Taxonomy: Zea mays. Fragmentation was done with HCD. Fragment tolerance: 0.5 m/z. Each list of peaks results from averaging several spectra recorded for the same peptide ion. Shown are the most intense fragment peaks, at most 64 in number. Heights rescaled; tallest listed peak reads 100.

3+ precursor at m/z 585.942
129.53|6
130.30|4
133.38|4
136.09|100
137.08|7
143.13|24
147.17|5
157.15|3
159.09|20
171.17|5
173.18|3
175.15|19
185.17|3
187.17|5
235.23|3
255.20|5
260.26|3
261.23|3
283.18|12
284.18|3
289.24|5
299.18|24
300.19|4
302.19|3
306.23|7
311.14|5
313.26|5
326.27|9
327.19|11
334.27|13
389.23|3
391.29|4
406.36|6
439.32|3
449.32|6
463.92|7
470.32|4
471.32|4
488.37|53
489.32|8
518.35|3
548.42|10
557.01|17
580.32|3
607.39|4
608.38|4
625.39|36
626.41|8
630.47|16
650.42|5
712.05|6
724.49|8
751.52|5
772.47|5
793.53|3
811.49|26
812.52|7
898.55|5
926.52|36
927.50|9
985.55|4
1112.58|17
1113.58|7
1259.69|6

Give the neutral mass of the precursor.
1754.804 Da. Working: subtract the proton mass 1.00728 from the m/z, then multiply by 3.

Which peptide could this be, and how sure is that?
GLYYFWDSVHPSER - 99%

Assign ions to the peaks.
- 175.15: y1
- 391.29: y3
- 488.37: y4
- 625.39: y5
- 313.26: y5^2+
- 724.49: y6
- 811.49: y7
- 406.36: y7^2+
- 926.52: y8
- 463.92: y8^2+
- 1112.58: y9
- 557.01: y9^2+
- 1259.69: y10
- 630.47: y10^2+
- 712.05: y11^2+
- 171.17: b2
- 334.27: b3
- 157.15: y1-18
- 470.32: y4-18
- 471.32: y4-17
- 607.39: y5-18
- 143.13: a2
- 306.23: a3
- 136.09: imm Y
- 159.09: imm W
- 489.32: y4 13C

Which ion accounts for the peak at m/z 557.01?
The identity of the m/z 557.01 peak is y9^2+: the last 9 residues (WDSVHPSER), charge 2+.

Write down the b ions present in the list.
b2 and b3.